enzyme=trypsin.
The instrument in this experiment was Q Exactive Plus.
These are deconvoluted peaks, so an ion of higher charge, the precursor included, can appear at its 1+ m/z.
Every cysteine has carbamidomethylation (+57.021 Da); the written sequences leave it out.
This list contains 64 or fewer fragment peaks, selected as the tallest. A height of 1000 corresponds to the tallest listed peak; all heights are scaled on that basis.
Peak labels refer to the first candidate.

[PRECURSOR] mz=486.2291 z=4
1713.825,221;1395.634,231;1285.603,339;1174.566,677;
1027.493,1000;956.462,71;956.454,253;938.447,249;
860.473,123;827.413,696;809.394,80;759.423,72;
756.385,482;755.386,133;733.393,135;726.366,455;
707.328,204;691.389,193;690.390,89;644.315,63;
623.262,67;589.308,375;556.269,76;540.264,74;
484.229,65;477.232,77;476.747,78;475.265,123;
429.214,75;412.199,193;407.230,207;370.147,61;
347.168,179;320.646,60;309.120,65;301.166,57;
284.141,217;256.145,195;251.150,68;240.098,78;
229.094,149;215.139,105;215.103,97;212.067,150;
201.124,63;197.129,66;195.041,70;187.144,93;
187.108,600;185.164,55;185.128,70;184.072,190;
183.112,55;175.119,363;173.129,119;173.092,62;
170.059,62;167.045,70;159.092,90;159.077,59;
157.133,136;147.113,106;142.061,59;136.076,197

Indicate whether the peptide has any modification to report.
No, none.

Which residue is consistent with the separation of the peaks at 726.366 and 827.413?
Taking the difference yields 101.047, in agreement with threonine (T), residue mass 101.048.

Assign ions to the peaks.
175.119 = y1 +R, 347.168 = y3 +GD, 475.265 = y4 +K, 159.092 = y4^3, 589.308 = y5 +N, 726.366 = y6 +H, 827.413 = y7 +T, 956.454 = y8 +E, 1027.493 = y9 +A, 1174.566 = y10 +F, 1713.825 = y14, 229.094 = b2 +NN, 938.447 = y8-H2O, 1285.603 = y11-NH3, 707.328 = y12-NH3^2, 212.067 = b2-NH3, 309.120 = b3-NH3, 623.262 = b5-NH3, 256.145 = PW-CO internal, 284.141 = PW internal, 412.199 = PWQ internal

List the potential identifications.
NNPWQQFAETHNKGDR, firm

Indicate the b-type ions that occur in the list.
b2.